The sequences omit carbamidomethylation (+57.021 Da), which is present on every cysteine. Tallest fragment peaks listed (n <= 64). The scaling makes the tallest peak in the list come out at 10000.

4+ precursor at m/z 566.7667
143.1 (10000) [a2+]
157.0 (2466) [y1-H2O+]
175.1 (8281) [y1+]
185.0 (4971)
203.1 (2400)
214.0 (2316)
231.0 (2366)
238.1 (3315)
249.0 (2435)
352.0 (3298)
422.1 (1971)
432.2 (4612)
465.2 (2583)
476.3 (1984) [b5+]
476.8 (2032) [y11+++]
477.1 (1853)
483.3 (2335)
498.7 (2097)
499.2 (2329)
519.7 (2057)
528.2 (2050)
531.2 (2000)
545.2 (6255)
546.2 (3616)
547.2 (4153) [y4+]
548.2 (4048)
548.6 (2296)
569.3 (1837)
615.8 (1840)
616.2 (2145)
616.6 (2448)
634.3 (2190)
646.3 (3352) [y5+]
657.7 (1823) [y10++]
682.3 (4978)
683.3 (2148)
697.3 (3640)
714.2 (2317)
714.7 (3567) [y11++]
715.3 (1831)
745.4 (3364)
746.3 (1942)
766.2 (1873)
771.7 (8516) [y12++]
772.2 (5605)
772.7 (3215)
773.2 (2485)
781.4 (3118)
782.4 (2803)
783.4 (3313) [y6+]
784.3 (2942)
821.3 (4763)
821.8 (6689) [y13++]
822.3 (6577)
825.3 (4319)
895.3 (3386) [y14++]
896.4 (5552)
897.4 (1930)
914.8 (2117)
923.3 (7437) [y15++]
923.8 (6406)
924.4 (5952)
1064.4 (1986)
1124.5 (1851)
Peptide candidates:
  GITM[Oxidation]GFVDLMREDHVEQDR, probability 0.99
Mods: oxidation on M4; Calculated monoisotopic mass: 2263.0362 Da; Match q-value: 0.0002; Measured neutral mass: 2263.038 Da

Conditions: The analysed material came from Trichodesmium erythraeum IMS101. Recorded for this sample: strain: IMS101. Proteolysis was carried out with trypsin. Instrument = Orbitrap Fusion. Fragment m/z values are accurate only to about 0.5.